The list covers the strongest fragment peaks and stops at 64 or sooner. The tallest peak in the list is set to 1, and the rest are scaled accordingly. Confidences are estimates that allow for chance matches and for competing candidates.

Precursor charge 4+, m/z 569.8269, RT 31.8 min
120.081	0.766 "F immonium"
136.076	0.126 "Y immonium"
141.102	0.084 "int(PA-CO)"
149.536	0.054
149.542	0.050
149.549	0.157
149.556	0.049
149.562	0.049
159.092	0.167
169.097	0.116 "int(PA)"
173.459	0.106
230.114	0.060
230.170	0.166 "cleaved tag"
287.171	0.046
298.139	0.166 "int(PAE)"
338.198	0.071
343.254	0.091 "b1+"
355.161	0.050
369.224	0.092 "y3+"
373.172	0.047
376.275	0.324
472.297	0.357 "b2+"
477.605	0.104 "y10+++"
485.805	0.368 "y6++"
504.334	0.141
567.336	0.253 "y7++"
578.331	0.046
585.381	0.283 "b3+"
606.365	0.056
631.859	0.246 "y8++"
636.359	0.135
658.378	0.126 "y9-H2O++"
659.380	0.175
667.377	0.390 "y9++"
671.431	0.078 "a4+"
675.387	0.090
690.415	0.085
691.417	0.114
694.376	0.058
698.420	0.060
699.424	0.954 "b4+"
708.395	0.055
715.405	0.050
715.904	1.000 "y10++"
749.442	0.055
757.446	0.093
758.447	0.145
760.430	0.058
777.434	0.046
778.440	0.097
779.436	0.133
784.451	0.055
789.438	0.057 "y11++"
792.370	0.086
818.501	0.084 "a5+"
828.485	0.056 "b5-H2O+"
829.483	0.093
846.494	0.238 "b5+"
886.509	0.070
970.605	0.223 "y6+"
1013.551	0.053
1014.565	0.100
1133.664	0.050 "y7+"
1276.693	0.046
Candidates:
1. (+229.16)-IEINFPAEYPFK(+229.16)PPR [confident]
Elemental formula: C104[13C]8H168N22[15N]2O26
Calculated monoisotopic mass: 2275.2771 Da
Precursor error: +0.6 ppm
Share of listed intensity explained: 65%
Backbone bonds with an ion: 10 of 14
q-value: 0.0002
From protein: Ubiquitin-conjugating enzyme E2 L5 (UBE2L5, A0A1B0GUS4)
Taxon: Homo sapiens
Precursor neutral mass: 2275.278 Da
Order not shown by the fragments: P10-K12, P13-R15

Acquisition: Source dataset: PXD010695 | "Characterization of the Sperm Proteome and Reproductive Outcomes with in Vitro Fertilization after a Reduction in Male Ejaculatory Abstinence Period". Source organism: Homo sapiens. Sample conditions: material: sperm from semen; clinical group: normal. Peptides were generated by digestion with trypsin. Spectra were recorded on Orbitrap Fusion using HCD fragmentation.